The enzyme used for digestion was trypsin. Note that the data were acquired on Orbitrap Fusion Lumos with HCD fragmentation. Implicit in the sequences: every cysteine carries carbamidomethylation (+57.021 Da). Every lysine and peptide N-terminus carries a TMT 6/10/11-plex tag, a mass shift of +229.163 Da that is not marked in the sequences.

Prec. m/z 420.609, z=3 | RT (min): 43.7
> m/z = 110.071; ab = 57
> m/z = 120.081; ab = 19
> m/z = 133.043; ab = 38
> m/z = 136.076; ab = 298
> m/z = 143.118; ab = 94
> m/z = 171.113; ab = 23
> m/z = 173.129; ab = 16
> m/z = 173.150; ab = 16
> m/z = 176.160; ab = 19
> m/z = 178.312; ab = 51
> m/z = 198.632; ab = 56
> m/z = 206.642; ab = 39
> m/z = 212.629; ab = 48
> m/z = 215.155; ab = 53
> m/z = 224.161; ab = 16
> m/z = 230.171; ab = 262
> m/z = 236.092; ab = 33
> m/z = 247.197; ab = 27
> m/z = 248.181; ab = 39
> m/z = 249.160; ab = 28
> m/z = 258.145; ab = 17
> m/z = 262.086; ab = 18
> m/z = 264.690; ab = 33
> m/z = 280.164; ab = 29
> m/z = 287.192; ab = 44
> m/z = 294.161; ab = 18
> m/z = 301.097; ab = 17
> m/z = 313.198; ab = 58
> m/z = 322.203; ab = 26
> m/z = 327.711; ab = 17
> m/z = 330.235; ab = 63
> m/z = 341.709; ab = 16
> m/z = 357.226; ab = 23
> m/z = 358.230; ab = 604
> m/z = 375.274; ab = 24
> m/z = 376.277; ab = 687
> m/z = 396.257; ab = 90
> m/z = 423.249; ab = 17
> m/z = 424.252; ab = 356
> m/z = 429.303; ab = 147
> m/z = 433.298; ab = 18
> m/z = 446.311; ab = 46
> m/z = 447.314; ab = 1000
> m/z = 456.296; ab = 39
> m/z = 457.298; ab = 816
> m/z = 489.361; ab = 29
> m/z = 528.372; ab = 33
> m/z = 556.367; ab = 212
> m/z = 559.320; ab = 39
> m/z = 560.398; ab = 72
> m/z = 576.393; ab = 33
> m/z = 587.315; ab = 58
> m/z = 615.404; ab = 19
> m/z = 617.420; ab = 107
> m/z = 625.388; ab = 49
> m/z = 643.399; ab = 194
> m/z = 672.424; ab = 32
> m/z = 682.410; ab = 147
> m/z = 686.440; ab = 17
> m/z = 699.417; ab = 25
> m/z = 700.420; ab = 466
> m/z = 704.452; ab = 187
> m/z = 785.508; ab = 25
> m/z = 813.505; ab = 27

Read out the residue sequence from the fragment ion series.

Precursor: m/z 420.609; charge: 3+; neutral mass: 1258.805 Da.

From a start of water plus a proton (19.018), the y ions read from the C-terminal end:
y1 376.277: +357.259 = K(+229.16)
y2 447.314: +71.037 = A
y3 560.398: +113.084 = L/I
y4 617.420: +57.022 = G
y5 704.452: +87.032 = S
Between the last y ion and the whole peptide (MH+): 555.36 = an unread stretch

The b series goes from the N-terminus, and its starting value is a proton (1.007):
b1 358.230: +357.223 = Q with the terminal +229.16
b2 457.298: +99.068 = V
b3 556.367: +99.069 = V
b4 643.399: +87.032 = S
b5 700.420: +57.021 = G
b6 813.505: +113.085 = L/I
The whole peptide (MH+ - H2O) lies 428.30 above the last b ion, matching a mass that would fit A + K(+229.16)

Assigned peptide QVVSGLAK, theoretical mass 1258.801 Da. The masses do not tell L from I, so that choice is not read from the ladders.

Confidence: very strong
Annotated peaks: 143.12 int(GL-CO); 171.11 int(GL); 224.16 y2²⁺; 230.17 tag ion; 258.15 int(SGL); 330.24 a1; 358.23 b1; 376.28 y1; 429.30 a2; 447.31 y2; 457.30 b2; 528.37 a3; 556.37 b3; 560.40 y3; 615.40 a4; 617.42 y4; 625.39 b4-H2O; 643.40 b4; 672.42 a5; 682.41 b5-H2O; 686.44 y5-H2O; 700.42 b5; 704.45 y5; 785.51 y6-H2O; 813.51 b6